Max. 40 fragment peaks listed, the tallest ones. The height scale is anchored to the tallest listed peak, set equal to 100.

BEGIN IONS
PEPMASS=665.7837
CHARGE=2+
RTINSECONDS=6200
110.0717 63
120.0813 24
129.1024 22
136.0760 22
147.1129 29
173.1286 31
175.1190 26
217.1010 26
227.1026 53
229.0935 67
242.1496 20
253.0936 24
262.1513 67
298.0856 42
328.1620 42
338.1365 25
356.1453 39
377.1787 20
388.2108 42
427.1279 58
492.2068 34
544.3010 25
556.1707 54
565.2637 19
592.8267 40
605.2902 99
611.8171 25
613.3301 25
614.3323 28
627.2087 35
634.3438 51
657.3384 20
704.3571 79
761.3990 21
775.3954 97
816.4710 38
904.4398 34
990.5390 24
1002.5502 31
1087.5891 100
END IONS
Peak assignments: 175.1190 y1 | 262.1513 y2 | 298.0856 b3 | 338.1365 int. PEE-H2O | 356.1453 int. PEE | 377.1787 y3 | 427.1279 b4 | 492.2068 y4 | 556.1707 b5 | 605.2902 y5 | 627.2087 b6 | 704.3571 y6 | 775.3954 y7 | 904.4398 y8
Proposed sequence: C[Pyro-carbamidomethyl]GPEEAVLDDSR, moderate, 70%
Neutral mass: 1329.553 Da

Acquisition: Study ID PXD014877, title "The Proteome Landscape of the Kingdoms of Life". Sample details: organism: Gallus gallus; fraction: high-pH fraction 7. Proteolytic enzyme: trypsin. Note that the data were acquired on Q Exactive with HCD fragmentation.